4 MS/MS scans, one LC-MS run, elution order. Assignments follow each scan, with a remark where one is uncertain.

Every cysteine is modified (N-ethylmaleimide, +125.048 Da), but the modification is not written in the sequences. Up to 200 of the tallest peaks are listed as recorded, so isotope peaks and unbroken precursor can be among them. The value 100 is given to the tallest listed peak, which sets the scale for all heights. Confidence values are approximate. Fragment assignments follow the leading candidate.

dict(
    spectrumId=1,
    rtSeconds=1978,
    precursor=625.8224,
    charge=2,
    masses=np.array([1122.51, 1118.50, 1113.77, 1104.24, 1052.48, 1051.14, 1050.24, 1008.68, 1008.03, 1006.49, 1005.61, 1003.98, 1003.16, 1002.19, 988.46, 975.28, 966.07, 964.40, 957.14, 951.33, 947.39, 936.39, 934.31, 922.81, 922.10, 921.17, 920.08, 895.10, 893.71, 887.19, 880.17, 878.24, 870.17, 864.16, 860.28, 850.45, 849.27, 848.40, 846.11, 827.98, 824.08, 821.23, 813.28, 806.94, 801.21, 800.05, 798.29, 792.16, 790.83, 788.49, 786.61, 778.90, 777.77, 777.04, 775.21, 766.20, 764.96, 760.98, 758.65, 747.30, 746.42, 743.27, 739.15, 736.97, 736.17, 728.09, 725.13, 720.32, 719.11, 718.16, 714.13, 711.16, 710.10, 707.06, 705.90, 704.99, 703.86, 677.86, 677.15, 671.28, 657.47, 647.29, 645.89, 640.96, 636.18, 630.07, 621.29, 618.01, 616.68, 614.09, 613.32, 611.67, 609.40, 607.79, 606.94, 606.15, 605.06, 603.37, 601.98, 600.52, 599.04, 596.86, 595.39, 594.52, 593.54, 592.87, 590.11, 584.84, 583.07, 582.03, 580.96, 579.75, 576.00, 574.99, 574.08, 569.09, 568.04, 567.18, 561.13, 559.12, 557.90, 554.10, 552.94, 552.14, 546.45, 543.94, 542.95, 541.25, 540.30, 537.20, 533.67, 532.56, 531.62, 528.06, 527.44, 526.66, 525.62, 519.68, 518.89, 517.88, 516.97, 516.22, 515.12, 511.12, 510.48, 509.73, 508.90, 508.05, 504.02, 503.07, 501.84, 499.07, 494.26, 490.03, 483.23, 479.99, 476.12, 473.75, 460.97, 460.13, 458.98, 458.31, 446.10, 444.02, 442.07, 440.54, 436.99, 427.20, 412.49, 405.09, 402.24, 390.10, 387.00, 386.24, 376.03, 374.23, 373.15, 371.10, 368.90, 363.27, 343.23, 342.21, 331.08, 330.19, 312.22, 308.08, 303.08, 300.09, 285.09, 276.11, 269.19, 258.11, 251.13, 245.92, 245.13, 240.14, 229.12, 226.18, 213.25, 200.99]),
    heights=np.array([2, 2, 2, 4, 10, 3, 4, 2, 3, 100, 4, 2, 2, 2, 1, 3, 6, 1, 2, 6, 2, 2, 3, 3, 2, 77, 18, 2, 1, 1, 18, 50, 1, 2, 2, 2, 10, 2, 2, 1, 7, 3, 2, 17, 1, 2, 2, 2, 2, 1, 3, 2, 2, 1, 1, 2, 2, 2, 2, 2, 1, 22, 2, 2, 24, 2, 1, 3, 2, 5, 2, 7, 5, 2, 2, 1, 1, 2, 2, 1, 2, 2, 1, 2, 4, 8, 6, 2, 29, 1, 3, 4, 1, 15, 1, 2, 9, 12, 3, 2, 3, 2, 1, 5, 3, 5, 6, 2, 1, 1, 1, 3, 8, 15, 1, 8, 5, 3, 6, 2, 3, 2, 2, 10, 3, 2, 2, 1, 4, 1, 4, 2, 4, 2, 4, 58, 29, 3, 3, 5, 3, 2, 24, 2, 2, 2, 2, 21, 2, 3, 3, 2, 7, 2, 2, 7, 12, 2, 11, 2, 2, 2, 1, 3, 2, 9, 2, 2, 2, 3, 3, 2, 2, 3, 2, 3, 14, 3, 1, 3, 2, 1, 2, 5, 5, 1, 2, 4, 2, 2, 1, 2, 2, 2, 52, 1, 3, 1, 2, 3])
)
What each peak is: 1006.49 [b10]; 245.13 [y2]; 878.24 [b9]; 525.62 [y10++]; 616.68 [parent-H2O++]; 736.17 [b7]; 515.12 [y5]; 743.27 [y7]; 508.05 [b5]; 880.17 [y8]; 373.15 [y3]; 476.12 [y9++]; 552.14 [b11++]; 440.54 [y8++]; 630.07 [y6]; 951.33 [y9]; 621.29 [b6]; 718.16 [b7-H2O]; 300.09 [b3]; 374.23 [y3 isotope]; 934.31 [y9-NH3]; 371.10 [b4]; 444.02 [y4]; 200.99 [b2]; 508.90 [b5 isotope]; 860.28 [b9-H2O]; 516.22 [y5 isotope]; 719.11 [b7-H2O isotope]
Peptide call: AEVAHIDAAKPE
Assignment confidence: firm
Modified residues: none

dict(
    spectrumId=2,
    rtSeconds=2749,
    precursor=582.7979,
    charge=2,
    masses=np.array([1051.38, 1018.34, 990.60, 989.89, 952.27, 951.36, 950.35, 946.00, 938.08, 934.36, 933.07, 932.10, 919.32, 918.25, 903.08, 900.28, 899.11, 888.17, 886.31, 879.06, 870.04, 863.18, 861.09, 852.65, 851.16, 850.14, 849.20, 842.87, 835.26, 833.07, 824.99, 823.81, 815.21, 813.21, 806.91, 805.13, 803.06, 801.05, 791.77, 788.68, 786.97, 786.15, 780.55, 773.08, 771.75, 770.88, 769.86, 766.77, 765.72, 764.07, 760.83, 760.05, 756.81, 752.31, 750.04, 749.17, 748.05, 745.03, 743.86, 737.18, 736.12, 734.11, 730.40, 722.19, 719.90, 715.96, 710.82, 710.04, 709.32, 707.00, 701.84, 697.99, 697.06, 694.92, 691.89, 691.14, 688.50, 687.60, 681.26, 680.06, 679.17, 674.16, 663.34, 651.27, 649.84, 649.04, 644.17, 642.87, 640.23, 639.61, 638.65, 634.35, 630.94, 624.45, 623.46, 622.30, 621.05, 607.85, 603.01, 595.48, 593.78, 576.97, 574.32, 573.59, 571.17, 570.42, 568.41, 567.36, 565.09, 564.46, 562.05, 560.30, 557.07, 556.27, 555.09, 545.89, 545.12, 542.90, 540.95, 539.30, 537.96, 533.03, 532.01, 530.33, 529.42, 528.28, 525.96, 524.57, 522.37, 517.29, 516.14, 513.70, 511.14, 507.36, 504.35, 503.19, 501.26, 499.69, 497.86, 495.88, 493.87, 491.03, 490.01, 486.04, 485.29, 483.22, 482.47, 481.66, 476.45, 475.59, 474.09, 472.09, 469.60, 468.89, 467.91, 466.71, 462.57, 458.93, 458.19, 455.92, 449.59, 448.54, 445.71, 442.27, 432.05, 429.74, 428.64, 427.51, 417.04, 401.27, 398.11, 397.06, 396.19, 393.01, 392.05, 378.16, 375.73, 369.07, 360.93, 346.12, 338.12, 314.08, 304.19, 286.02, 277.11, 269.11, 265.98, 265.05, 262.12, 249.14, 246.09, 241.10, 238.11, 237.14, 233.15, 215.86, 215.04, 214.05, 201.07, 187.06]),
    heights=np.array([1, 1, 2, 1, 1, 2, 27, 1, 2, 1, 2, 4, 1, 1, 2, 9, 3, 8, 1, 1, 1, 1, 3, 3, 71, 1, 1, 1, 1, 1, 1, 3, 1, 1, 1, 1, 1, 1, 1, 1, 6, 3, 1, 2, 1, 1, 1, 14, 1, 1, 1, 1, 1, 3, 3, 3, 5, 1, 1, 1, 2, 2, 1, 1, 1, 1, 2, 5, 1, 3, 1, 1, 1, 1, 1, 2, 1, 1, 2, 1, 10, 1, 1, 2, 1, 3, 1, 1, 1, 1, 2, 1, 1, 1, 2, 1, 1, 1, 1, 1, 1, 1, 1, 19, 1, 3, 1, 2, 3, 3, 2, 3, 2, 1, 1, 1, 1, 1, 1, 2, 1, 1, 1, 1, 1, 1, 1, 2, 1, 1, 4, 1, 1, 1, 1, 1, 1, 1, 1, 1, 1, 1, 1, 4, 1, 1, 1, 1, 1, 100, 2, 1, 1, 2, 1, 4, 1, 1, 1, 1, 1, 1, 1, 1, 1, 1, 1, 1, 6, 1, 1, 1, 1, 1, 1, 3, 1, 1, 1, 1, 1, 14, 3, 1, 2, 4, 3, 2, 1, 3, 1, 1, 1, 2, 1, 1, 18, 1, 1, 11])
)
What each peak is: 475.59 [y8++]; 851.16 [y7]; 950.35 [y8]; 573.59 [parent-H2O++]; 215.04 [b2]; 314.08 [b3]; 187.06 [a2]; 679.17 [y5]; 417.04 [y3]; 748.05 [b7]; 516.14 [y4]; 486.04 [b5]; 649.04 [b6]; 304.19 [y2]; 749.17 [b7 isotope]; 861.09 [b8]; 736.12 [y6]; 951.36 [y8 isotope]; 737.18 [y6 isotope]; 680.06 [y5 isotope]; 517.29 [y4 isotope]
Peptide call: DVVN[Deamidated]GYVLER
Assignment confidence: good
Modified residues: deamidation on N4

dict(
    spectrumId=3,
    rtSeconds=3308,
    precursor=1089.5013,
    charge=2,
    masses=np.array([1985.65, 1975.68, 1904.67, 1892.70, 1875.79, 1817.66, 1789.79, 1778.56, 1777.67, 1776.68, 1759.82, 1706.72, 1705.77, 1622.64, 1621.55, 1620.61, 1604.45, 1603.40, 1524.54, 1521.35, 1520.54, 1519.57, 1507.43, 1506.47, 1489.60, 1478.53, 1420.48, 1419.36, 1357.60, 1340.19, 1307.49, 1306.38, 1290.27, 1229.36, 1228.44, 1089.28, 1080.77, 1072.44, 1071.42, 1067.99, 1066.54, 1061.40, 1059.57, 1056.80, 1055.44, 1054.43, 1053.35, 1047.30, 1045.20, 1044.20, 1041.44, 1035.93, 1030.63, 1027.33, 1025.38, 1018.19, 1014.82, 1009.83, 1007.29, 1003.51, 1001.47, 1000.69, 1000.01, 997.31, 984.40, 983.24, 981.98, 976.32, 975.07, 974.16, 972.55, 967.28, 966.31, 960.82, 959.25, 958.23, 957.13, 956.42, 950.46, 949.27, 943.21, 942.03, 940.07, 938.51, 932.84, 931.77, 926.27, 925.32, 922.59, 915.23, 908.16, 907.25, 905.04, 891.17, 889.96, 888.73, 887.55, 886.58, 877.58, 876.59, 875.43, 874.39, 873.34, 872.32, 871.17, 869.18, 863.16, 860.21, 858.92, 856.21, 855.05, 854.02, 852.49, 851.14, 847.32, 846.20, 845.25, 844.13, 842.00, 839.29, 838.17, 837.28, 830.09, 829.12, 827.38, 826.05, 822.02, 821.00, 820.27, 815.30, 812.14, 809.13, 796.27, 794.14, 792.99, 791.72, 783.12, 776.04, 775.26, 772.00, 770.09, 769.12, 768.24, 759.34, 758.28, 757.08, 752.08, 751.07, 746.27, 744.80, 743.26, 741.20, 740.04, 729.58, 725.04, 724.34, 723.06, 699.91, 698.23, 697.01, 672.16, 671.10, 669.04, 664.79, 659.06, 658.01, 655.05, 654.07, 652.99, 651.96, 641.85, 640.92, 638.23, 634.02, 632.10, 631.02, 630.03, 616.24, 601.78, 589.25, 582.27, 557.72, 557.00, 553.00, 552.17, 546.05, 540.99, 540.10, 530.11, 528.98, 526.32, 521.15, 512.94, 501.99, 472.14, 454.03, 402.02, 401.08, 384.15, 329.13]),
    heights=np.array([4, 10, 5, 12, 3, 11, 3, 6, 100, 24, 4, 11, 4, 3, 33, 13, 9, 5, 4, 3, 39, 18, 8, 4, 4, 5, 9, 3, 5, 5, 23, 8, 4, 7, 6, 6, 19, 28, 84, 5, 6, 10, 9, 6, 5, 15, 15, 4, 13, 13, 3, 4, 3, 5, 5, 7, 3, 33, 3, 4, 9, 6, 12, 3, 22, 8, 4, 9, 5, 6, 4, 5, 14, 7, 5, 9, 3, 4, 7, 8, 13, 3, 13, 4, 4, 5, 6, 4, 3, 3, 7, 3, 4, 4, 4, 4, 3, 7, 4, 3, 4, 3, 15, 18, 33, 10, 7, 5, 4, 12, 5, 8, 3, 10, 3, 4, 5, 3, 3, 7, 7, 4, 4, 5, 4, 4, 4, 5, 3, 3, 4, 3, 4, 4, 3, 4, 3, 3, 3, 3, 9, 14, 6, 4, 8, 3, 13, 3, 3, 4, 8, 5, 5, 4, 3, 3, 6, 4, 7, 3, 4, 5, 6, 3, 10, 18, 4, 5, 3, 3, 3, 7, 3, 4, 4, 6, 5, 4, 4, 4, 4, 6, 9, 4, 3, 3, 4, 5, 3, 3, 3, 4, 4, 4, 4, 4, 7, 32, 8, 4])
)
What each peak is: 1777.67 [y15]; 1520.54 [y12]; 1621.55 [b13]; 401.08 [b3]; 1307.49 [b10]; 658.01 [b6]; 1892.70 [y16]; 1706.72 [y14]; 1817.66 [b15]; 659.06 [b6 isotope]; 1420.48 [b11]; 1604.45 [b13-NH3]; 758.28 [y7]; 1507.43 [b12]; 402.02 [b3 isotope]; 1228.44 [y10]; 1778.56 [y15 isotope]; 1904.67 [b16]; 1357.60 [y11]; 759.34 [y7 isotope]; 472.14 [b4]; 454.03 [b4-H2O]; 1521.35 [y12 isotope]; 1622.64 [b13 isotope]
Peptide call: REDAGEYQ[Deamidated]CEISNPVSVR
Assignment confidence: tentative
Competing matches: REDAGEYQCEISNPVSVR selected as M+1, tentative
The 1 Da shift has two readings: isotope or deamidation.
Protein match: Cell adhesion molecule CEACAM1 (Ceacam1, P31809)

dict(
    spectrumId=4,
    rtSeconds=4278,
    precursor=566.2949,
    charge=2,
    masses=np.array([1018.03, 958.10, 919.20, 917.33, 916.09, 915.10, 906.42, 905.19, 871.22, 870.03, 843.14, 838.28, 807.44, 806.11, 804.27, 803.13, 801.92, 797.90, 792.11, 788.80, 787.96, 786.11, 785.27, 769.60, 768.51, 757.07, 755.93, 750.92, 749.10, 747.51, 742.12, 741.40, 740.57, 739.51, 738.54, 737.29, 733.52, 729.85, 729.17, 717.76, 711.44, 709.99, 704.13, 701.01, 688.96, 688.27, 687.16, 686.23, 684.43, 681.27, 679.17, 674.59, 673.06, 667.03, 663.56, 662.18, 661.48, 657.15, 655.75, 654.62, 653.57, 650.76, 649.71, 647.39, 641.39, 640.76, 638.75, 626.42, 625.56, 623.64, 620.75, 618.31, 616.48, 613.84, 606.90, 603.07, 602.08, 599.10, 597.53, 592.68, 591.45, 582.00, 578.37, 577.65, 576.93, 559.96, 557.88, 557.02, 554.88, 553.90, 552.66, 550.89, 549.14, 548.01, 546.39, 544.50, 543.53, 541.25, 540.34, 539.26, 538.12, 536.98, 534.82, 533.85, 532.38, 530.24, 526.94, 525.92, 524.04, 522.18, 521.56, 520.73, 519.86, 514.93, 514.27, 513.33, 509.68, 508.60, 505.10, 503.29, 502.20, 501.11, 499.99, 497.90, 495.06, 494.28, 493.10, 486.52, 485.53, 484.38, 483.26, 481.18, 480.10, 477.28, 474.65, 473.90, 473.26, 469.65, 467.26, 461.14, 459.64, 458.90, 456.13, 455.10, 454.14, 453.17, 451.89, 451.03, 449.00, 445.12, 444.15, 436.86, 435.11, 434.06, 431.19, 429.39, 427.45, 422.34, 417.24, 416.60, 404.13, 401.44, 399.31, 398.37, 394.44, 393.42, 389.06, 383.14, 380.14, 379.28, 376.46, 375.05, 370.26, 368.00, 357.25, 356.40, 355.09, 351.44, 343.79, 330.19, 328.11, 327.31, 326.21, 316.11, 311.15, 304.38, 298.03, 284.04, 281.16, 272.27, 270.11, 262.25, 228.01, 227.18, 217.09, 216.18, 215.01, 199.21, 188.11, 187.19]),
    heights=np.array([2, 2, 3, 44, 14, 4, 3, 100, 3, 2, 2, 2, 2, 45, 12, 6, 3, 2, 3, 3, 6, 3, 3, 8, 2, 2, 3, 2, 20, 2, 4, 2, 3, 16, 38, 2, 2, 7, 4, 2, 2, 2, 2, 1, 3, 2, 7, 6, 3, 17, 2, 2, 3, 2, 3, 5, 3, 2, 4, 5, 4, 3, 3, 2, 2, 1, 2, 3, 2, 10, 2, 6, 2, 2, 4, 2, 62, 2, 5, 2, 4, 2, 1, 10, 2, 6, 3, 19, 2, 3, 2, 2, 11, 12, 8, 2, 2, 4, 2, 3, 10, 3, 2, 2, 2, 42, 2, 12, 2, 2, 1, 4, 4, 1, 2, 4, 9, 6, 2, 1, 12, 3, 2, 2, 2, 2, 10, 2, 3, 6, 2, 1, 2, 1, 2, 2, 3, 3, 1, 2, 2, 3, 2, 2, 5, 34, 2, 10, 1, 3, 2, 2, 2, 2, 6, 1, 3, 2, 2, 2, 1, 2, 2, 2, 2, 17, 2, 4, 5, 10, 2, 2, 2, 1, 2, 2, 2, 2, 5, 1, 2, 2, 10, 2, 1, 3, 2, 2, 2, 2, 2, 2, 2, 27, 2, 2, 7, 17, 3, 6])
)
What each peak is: 905.19 [y8]; 602.08 [y5]; 806.11 [y7]; 530.24 [b5]; 453.17 [y8++]; 227.18 [b2]; 749.10 [y6]; 557.02 [parent-H2O++]; 199.21 [a2]; 502.20 [a5]; 326.21 [b3]; 509.68 [y9++]; 383.14 [b4]; 505.10 [y4]; 603.07 [y5 isotope]
Peptide call: LIVGFPEYGH
Assignment confidence: firm
Modified residues: none

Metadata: The proteins underwent trypsin digestion. Instrument: Orbitrap Fusion Lumos (fragmentation by CID). MS2 resolution: low (0.5 m/z tolerance).